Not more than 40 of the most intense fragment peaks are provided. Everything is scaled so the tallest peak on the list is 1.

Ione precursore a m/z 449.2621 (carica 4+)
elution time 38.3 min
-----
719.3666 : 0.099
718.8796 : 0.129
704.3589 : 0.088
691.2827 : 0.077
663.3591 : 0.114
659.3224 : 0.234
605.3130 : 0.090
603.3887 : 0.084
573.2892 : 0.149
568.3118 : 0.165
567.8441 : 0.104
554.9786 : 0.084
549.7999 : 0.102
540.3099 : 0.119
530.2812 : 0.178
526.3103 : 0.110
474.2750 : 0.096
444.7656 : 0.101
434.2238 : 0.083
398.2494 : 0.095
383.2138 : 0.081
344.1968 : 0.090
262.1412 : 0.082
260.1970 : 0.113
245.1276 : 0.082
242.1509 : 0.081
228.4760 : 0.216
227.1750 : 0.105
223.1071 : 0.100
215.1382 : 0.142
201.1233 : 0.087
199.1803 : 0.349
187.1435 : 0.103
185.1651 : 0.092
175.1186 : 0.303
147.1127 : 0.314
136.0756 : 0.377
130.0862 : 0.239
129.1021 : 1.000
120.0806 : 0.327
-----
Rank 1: LENHVNDIKKPFVIK (confidence 60%)
Neutral mass: 1793.019 Da
Peak assignments: 129.1021 y1-H2O+, 120.0806 immonium F, 147.1127 y1+, 130.0862 y1-NH3+, 215.1382 a2+, 260.1970 y2+, 444.7656 p-H2O++++, 344.1968 internal-PFV, 603.3887 y5+

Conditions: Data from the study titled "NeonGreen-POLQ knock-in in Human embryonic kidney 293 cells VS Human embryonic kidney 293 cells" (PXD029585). Derived from Homo sapiens. Conditions of this sample: strain: HEK-293T; material: nuclear extract; extract: mNeonGreen-Trap immunoprecipitation. For digestion, trypsin was used. Recorded with HCD fragmentation (instrument: Orbitrap Exploris 480).